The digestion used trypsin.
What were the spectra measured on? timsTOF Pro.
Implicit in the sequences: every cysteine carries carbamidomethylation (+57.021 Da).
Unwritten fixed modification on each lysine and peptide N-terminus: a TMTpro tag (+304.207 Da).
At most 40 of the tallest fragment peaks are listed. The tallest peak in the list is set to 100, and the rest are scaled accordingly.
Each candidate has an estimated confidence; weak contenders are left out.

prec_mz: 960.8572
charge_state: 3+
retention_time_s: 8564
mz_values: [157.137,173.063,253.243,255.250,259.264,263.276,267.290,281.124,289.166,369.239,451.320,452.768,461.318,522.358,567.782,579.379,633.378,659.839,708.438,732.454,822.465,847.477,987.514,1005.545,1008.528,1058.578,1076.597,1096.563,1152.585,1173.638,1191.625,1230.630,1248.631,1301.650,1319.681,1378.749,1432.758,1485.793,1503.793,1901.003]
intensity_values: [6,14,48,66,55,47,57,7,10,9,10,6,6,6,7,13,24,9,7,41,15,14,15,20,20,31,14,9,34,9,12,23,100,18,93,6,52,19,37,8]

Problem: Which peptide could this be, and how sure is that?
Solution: GVTAVDGTANGALALLGSGEDQGAK, confident

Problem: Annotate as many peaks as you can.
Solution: 451.320 y(1)+, 522.358 y(2)+, 567.782 y(9)-H2O++, 579.379 y(3)+, 732.454 b(5)+, 822.465 y(5)+, 847.477 b(6)+, 1005.545 b(8)+, 1008.528 y(7)+, 1058.578 b(9)-H2O+, 1076.597 b(9)+, 1152.585 y(9)+, 1230.630 b(11)-NH3+, 1248.631 y(10)-NH3+, 1301.650 b(12)-NH3+, 1378.749 y(11)+, 1432.758 y(12)-NH3+, 1485.793 b(14)-NH3+

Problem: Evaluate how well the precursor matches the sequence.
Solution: Computed m/z 960.8568, giving +0.4 ppm error.

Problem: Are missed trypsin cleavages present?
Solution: It has none.

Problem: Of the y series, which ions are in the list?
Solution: y1, y2, y3, y5, y7, y9 and y11.

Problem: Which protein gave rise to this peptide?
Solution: Amino acid transporter (Slc1a5, A0A3L7H4J3), residues 12 to 36; the same sequence is also encoded elsewhere (other genes: 1).